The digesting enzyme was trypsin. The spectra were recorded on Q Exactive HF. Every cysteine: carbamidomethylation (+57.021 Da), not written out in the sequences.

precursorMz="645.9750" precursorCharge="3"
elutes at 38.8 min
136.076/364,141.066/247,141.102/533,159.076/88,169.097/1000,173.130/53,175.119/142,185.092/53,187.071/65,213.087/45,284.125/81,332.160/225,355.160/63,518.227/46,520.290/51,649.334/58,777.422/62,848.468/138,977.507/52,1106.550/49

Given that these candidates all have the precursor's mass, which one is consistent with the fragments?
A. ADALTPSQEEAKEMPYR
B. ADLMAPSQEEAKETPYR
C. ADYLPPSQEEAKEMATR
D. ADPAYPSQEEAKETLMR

Answer D: ADPAYPSQEEAKETLMR. A count of matched b and y ions gives 2 for A, 2 for B, 2 for C and 11 for D.

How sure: 0.99
Marked peaks:
mz,ion
136.076,immonium Y
332.160,int PAY
175.119,y1
848.468,y7
159.076,a2
284.125,b3
187.071,b2
355.160,b4
777.422,y6
649.334,y5
977.507,y8
520.290,y4
1106.550,y9
518.227,b5